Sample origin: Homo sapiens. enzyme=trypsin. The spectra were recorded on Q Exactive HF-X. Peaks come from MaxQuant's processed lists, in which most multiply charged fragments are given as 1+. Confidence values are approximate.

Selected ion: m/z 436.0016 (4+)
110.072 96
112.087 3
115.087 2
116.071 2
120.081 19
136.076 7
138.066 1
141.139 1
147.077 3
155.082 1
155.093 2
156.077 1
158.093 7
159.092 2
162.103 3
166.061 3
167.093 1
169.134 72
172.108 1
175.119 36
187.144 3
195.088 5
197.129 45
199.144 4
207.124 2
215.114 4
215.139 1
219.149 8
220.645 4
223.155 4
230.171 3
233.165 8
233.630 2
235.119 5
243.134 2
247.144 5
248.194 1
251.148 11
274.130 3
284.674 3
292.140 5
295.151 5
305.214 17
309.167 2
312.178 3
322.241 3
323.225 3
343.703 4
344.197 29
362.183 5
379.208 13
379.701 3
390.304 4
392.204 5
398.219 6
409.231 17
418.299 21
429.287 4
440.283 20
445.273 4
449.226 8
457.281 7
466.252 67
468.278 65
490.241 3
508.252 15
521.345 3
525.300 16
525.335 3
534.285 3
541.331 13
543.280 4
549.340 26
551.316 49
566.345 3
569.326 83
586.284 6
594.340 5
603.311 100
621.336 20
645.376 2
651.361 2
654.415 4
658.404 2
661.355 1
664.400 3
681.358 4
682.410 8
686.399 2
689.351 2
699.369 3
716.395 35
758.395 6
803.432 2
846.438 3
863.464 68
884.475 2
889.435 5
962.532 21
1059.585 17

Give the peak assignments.
y_1 +R 175.119, y_2 +H 312.178, y_3 +P 409.231, y_4 +G 466.252, y_4²⁺ 233.630, y_5 +H 603.311, y_6 +L 716.395, y_7 +F 863.464, y_8 +V 962.532, y_9 +P 1059.585, b_1 +(+304.21)-Y 468.278, b_2 +T 569.326, b_3 +L 682.410, y_1-NH3 158.093, y_2-NH3 295.151, y_3-NH3 392.204, y_4-NH3 449.226, y_5-NH3 586.284, y_6-NH3 699.369, y_7-NH3 846.438, b_2-H2O 551.316, b_3-H2O 664.400, a_1 440.283, a_2 541.331, a_3 654.415, int GP 155.082, int HG-CO 167.093, int PV-CO 169.134, int TL-CO 187.144, int HG 195.088, int PV 197.129, int PH-CO 207.124, int TL 215.139, int VF-CO 219.149, int PH 235.119, int VF 247.144, int HGP 292.140, int PVF 344.197, int FLH 398.219, int LPVF 457.281, int PVFLH 594.340, int PVFLHG 651.361, H immonium 110.072, R-NH3 immonium 112.087, F immonium 120.081, Y immonium 136.076, intact tag 305.214

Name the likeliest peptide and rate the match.
#1 (+304.21)-YTLPVFLHGPHR, probability 99%

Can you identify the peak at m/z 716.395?
The m/z 716.395 peak is y_6, meaning the last 6 residues (LHGPHR), charge 1+.

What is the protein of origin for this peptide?
Mitochondrial coenzyme A diphosphatase NUDT8 (NUDT8, Q8WV74), residues 166 to 177.

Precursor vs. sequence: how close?
theoretical_mz=436.0022; error=-1.3 ppm.